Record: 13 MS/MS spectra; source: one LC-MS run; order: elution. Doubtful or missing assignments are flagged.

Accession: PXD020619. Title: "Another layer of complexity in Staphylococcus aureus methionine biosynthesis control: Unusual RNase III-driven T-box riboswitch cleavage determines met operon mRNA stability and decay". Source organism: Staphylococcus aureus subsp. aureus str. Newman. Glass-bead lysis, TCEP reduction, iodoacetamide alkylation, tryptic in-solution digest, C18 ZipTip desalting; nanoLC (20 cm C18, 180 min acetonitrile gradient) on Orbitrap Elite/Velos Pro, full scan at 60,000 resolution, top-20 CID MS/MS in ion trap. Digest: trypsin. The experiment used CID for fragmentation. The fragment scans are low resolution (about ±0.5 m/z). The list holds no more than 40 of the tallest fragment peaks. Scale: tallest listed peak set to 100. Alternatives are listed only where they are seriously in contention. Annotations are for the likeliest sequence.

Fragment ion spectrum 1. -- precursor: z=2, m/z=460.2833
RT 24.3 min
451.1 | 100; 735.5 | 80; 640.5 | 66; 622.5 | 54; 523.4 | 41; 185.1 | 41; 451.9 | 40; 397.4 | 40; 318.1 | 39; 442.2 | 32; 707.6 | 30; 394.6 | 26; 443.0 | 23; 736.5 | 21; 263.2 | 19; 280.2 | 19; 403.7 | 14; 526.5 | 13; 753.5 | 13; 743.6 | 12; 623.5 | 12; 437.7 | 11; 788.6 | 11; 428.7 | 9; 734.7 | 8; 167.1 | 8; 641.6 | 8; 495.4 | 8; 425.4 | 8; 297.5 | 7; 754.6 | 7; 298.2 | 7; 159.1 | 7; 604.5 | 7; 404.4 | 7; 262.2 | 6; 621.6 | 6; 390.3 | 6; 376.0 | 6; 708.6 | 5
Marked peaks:
- y(1) +R(+10), 185.1
- y(2) +I, 298.2
- y(3) +V, 397.4
- y(4) +E, 526.5
- y(5) +N, 640.5
- b(2) +IR(+10), 280.2
- b(4) +NE, 523.4
- b(5) +V, 622.5
- b(6) +I, 735.5
- y(6)-18, 788.6
- b(5)-18, 604.5
- a(4), 495.4
- parent-18^2, 451.1
- y(5) isotope, 641.6
- b(6) isotope, 736.5
Potential peptides:
#1 IR(+10)NEVIR(+10) - 99%
Error: +0.7 ppm
Bonds covered: 5 of 6
Protein's organism: Staphylococcus aureus
Order not fixed by the main ion series: I1-R2

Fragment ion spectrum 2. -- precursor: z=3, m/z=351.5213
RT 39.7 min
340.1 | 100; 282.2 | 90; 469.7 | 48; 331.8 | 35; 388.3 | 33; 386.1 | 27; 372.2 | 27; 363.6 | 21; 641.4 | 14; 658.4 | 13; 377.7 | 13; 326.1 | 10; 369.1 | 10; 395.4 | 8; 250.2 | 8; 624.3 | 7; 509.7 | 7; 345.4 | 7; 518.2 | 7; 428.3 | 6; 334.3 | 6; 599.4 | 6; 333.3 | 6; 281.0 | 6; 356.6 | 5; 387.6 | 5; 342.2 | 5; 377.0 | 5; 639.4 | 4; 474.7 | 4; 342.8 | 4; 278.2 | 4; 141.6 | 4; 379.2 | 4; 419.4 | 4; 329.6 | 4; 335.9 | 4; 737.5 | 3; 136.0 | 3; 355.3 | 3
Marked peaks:
- y(2) +PR(+10), 282.2
- y(3) +L, 395.4
- y(5) +DE, 639.4
- y(6)^2 +K(+8), 388.3
- y(7)^2 +Y, 469.7
- b(2) +NY, 278.2
- b(5) +K(+8)DE, 658.4
- b(5)-17, 641.4
- a(2), 250.2
- b(6)^2 or a(3), 386.1
- imm Y, 136.0
Potential peptides:
#1 NYK(+8)DELPR(+10) - 99%
Error: +0.3 ppm
Bonds covered: 5 of 7
Protein's organism: Staphylococcus aureus
Order not fixed by the main ion series: D4-E5, P7-R8

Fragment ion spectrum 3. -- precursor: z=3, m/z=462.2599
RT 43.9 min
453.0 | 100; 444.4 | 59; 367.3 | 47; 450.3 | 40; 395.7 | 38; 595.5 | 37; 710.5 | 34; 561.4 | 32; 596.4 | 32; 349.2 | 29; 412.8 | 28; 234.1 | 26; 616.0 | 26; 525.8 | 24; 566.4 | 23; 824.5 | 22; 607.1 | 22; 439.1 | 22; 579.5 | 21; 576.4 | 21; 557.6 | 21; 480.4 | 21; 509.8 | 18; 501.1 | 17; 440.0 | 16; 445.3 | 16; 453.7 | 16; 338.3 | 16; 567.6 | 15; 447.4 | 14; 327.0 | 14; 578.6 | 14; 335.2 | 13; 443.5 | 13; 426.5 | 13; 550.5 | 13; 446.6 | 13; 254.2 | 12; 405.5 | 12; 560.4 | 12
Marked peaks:
- y(2) +VK(+8), 254.2
- y(3) +L, 367.3
- y(4) +I, 480.4
- y(5) +D, 595.5
- y(6) +D, 710.5
- y(7) +N, 824.5
- y(7)^2, 412.8
- y(9)^2 +PE, 525.8
- y(10)^2 +T, 576.4
- b(2) +K(+8)P, 234.1
- b(3) +T, 335.2
- b(5) +PE, 561.4
- b(6)^2 +N, 338.3
- b(7)^2 +D, 395.7
- b(8)^2 +D, 453.0
- b(9)^2 +I, 509.8
- b(10)^2 +L, 566.4
- b(8)-18^2, 444.4
- b(11)^2 or y(11)-18^2, 616.0
Potential peptides:
#1 K(+8)PTPENDDILVK(+8) - 99%
Error: -0.1 ppm
Bonds covered: 8 of 11
Protein's organism: Staphylococcus aureus
Order not fixed by the main ion series: K1-P2, P4-E5, V11-K12

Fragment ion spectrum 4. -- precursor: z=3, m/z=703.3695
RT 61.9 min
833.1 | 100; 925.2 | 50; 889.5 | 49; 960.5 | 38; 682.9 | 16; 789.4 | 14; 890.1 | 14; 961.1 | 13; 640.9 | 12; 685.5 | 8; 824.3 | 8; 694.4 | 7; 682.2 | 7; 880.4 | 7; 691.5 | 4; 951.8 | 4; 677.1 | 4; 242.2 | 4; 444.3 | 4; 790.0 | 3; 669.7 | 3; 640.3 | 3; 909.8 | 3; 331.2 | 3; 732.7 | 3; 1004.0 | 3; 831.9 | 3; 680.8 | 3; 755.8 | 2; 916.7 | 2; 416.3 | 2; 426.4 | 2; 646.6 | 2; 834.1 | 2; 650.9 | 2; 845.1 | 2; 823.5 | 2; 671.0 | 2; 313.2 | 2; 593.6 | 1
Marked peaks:
- y(12)^2, 682.2
- y(13)^2 +T, 732.7
- y(15)^2 +SN, 833.1
- y(16)^2 +I, 889.5
- y(17)^2 +A, 925.2
- y(18)^2 +A, 960.5
- y(18)^3, 640.9
- y(19)^2 +S, 1004.0
- b(4), 331.2
- b(5) +I, 444.3
- b(3)-18, 242.2
- y(14)^2 or a(9), 789.4
Potential peptides:
#1 TSAAISNTASDVK(+8)EYVGDK(+8)K(+8) - 99%
Error: +0.4 ppm
Bonds covered: 7 of 19
Protein's organism: Staphylococcus aureus
Order not fixed by the main ion series: S6-N7, A9-K20

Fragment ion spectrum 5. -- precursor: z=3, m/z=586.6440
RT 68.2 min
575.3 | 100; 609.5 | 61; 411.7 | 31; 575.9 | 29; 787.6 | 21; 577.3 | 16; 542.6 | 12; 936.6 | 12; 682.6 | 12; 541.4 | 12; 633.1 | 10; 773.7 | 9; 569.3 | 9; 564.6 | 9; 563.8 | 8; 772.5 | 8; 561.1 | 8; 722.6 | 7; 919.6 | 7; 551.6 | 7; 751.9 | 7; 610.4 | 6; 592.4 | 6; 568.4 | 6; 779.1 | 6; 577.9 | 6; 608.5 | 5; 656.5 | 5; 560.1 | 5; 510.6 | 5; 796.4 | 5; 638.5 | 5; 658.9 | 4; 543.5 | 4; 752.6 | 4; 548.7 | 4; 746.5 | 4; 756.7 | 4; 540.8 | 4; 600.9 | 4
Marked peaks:
- y(4), 541.4
- y(5) +D, 656.5
- y(9)^2, 575.3
- y(10)^2 +D, 633.1
- y(11)^2 +V, 682.6
- b(6), 722.6
- b(8) +VD, 936.6
- b(13)^2, 787.6
- y(5)-18, 638.5
- b(5)-17, 592.4
- b(5) or b(10)^2, 609.5
Potential peptides:
#1 NNR(+10)VDIVDR(+10)DVWAR(+10) - 99%
Error: -0.5 ppm
Bonds covered: 8 of 13
Protein's organism: Staphylococcus aureus
Order not fixed by the main ion series: N1-R3, V7-D8, V11-A13

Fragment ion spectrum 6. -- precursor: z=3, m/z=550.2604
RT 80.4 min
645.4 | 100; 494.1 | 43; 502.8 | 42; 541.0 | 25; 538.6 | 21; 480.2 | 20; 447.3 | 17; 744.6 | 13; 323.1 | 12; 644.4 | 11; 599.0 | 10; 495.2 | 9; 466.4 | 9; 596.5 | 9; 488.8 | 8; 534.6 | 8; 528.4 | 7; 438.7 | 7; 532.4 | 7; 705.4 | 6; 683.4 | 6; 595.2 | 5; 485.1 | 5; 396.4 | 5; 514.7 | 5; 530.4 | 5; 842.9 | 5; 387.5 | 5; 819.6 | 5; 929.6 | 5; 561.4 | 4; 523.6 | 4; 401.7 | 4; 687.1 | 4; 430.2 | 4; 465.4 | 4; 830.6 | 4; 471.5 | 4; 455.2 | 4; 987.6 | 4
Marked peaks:
- y(5), 645.4
- y(5)^2, 323.1
- y(7) +GQ, 830.6
- b(6), 705.4
- b(7) +N, 819.6
- b(8)^2 +G, 438.7
- b(9)^2 +Q, 502.8
Potential peptides:
#1 FSHSVFNGQPDFMK(+8) - 70%

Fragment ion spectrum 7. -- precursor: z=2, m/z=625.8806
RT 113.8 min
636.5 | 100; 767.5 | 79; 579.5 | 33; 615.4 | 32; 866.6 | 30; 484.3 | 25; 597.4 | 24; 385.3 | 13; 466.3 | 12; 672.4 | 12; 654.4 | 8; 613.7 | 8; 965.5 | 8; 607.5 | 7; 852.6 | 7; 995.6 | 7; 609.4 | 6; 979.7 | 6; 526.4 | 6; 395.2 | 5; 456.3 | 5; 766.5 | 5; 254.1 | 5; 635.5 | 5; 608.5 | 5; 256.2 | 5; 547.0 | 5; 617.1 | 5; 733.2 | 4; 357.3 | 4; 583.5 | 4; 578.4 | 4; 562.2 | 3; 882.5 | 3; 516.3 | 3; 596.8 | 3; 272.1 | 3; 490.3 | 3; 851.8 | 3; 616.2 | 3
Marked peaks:
- y(2) +AR(+10), 256.2
- y(5) +PLL, 579.5
- y(6) +G, 636.5
- y(7) +M, 767.5
- y(8) +V, 866.6
- y(9) +L, 979.7
- y(10)^2 +I, 547.0
- b(3) +ASI, 272.1
- b(4) +L, 385.3
- b(5) +V, 484.3
- b(6) +M, 615.4
- b(7) +G, 672.4
- b(9) +PL, 882.5
- b(10) +L, 995.6
- b(5)-18, 466.3
- b(6)-18, 597.4
- b(7)-18, 654.4
- a(4), 357.3
- a(5), 456.3
- parent-18^2, 617.1
- b(6) isotope, 616.2
Potential peptides:
#1 ASILVMGPLLAR(+10) - 99%
Error: +0.9 ppm
Bonds covered: 8 of 11
Protein's organism: Staphylococcus aureus
Order not fixed by the main ion series: A1-S2, P8-L9, A11-R12

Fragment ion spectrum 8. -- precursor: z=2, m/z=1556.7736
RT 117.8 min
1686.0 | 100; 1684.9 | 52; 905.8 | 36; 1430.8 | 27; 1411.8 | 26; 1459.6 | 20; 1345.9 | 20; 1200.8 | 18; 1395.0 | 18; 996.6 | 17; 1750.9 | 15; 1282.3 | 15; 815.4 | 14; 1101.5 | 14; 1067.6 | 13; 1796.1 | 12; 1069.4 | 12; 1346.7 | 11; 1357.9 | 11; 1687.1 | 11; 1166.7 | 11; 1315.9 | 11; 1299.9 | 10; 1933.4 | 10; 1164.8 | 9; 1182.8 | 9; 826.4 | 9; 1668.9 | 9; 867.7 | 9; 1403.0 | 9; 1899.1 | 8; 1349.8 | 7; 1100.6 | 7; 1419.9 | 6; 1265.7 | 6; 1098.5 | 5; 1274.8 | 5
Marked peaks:
- y(8), 867.7
- y(9) +E, 996.6
- y(10) +A, 1067.6
- y(11) +D, 1182.8
- y(12) +Y, 1345.9
- y(15) +PEL, 1684.9
- y(21)^2, 1200.8
- b(8), 826.4
- b(10) +NE, 1069.4
- b(12) +ET, 1299.9
- b(13)-17, 1411.8
- b(16)-17, 1750.9
Potential peptides:
#1 VVITAQTINEETEPELYDAEGNLINNSK(+8) - 90%
Error: -0.4 ppm
Bonds covered: 10 of 27
Protein's organism: Staphylococcus aureus
Order not fixed by the main ion series: V1-T7, N9-E10, E11-T12, P14-L16, G21-K28

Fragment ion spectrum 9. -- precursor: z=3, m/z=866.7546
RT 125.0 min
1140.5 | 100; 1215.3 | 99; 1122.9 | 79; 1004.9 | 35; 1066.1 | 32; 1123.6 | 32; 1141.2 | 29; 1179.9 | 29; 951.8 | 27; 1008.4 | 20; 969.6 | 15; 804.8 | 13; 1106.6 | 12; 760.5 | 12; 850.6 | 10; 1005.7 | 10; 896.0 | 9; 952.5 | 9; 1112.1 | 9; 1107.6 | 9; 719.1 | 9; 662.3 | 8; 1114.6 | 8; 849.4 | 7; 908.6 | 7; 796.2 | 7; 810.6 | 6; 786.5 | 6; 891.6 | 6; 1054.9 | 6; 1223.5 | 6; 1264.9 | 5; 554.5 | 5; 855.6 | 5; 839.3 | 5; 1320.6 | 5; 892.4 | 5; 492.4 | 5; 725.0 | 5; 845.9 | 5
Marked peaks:
- y(6), 760.5
- y(7) +M, 891.6
- y(9) +SQ, 1106.6
- y(11) +TI, 1320.6
- y(14)^2 +EHI, 850.6
- y(16)^2 +SD, 951.8
- y(17)^2 +I, 1008.4
- y(19)^2 +ND, 1122.9
- y(9) isotope, 1107.6
Potential peptides:
#1 AVAINDISDEHITISQMEEAFEK(+8) - 85%
Error: +0.4 ppm
Bonds covered: 8 of 22
Protein's organism: Staphylococcus aureus
Order not fixed by the main ion series: A1-I4, N5-D6, S8-D9, E10-I12, T13-I14, S15-Q16, E18-K23

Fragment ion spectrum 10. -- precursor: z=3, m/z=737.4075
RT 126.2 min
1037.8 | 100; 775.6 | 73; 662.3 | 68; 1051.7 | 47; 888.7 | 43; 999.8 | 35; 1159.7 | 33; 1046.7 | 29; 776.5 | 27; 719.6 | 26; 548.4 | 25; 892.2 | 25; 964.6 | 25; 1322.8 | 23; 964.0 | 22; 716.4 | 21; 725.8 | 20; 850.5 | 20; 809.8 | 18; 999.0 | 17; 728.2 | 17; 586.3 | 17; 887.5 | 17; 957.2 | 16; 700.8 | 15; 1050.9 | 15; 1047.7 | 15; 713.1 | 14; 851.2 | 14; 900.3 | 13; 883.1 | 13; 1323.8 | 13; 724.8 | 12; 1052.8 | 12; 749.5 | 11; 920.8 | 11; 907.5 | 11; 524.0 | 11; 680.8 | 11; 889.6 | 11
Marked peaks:
- y(4), 548.4
- y(6) +LN, 775.6
- y(7) +I, 888.7
- y(8) +Y, 1051.7
- y(13)^2, 850.5
- y(14)^2 +L, 907.5
- y(15)^2 +N, 964.0
- y(16)^2 +F, 1037.8
- b(8)^2, 524.0
- b(9) +I, 1159.7
- b(10) +Y, 1322.8
- b(10)^2, 662.3
- b(15)^2, 957.2
- y(6) isotope, 776.5
- y(7) isotope, 889.6
- y(8) isotope, 1052.8
- b(10) isotope, 1323.8
Potential peptides:
#1 K(+8)FNLNYEEIYILNHILR(+10) - 99%
Error: -0.3 ppm
Bonds covered: 10 of 16
Protein's organism: Staphylococcus aureus
Order not fixed by the main ion series: N5-E8, L12-N13, H14-I15, L16-R17

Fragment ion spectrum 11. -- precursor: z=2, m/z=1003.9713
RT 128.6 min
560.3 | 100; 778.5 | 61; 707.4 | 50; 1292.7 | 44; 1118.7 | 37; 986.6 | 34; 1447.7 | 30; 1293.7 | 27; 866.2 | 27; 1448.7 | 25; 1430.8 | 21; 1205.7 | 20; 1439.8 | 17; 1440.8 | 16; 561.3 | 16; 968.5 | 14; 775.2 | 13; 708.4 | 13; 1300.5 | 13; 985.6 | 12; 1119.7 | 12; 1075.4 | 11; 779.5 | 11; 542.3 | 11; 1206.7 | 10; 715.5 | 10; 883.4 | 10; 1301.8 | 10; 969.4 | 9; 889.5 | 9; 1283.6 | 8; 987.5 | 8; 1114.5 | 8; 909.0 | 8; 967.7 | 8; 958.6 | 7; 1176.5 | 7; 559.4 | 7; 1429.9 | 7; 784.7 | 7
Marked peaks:
- y(4), 560.3
- y(5) +F, 707.4
- y(6) +A, 778.5
- y(9) +NPE, 1118.7
- y(10) +S, 1205.7
- y(11) +S, 1292.7
- y(12) +F, 1439.8
- y(13)^2 +Q, 784.7
- y(14)^2 +Y, 866.2
- b(5), 715.5
- b(11), 1300.5
- b(12) +F, 1447.7
- y(4)-18, 542.3
- b(11)-17, 1283.6
- b(12)-18, 1429.9
- b(7) or y(7)-18, 889.5
- b(8)-17 or y(8)-18, 986.6
- y(4) isotope, 561.3
- y(5) isotope, 708.4
- y(6) isotope, 779.5
- y(9) isotope, 1119.7
- y(10) isotope, 1206.7
- y(11) isotope, 1293.7
- y(12) isotope, 1440.8
- b(12) isotope, 1448.7
Potential peptides:
#1 YIYQFSSNPEAFPFMR(+10) - 99%
Error: +0.4 ppm
Bonds covered: 9 of 15
Protein's organism: Staphylococcus aureus
Order not fixed by the main ion series: Y1-I2, N8-E10, P13-R16

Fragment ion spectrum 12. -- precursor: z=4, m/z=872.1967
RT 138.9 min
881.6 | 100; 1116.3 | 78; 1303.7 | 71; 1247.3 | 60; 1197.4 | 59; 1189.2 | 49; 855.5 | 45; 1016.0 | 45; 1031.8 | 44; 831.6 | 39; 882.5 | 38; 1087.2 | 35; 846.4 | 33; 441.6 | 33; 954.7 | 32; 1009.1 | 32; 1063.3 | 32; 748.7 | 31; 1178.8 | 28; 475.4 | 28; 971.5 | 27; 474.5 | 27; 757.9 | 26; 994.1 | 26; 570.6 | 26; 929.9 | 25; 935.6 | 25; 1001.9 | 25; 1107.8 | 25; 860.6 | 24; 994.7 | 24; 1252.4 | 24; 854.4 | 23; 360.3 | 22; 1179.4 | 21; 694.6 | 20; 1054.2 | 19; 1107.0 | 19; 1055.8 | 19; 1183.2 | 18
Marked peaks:
- y(8), 881.6
- y(9) +I, 994.7
- b(10), 1055.8
- b(18)^2, 1001.9
- b(21)^2 +IDY, 1197.4
- b(20)-17^2 or b(20)-18^2, 1107.0
- y(8) isotope, 882.5
Potential peptides:
#1 K(+8)LNIPIVGIVDTNC(cam)DPDEIDYVIPANDDAIR(+10) - 60%

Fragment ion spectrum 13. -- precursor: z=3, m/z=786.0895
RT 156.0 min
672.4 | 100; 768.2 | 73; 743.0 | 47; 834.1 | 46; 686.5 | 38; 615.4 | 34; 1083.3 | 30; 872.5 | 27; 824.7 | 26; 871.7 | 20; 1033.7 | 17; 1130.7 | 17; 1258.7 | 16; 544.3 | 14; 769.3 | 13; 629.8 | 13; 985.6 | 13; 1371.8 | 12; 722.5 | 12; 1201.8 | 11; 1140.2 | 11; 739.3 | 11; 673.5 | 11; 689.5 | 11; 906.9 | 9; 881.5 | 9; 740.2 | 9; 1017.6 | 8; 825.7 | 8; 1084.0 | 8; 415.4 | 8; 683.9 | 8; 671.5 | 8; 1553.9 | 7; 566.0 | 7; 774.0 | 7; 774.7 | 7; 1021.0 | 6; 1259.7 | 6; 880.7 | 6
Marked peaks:
- y(3) +VMR(+10), 415.4
- y(4) +E, 544.3
- y(5) +A, 615.4
- y(6) +G, 672.4
- y(8) +SI, 872.5
- y(9) +I, 985.6
- b(10), 1017.6
- b(11) +I, 1130.7
- b(11)^2, 566.0
- b(12) +A, 1201.8
- b(13) +G, 1258.7
- b(13)^2, 629.8
- b(14) +L, 1371.8
- b(14)^2, 686.5
- b(15)^2 +I, 743.0
- b(18)^2 +SIG, 871.7
- b(19)^2 +A, 906.9
- b(21)^2 +EV, 1021.0
- b(16)-18, 1553.9
- b(17)-18^2, 834.1
- y(6) isotope, 673.5
- b(13) isotope, 1259.7
Potential peptides:
#1 VSGEMLESALIAGLISIGAEVMR(+10) - 90%
Error: +2.1 ppm
Bonds covered: 11 of 22
Protein's organism: Staphylococcus aureus
Order not fixed by the main ion series: V1-L10, S16-I17, M22-R23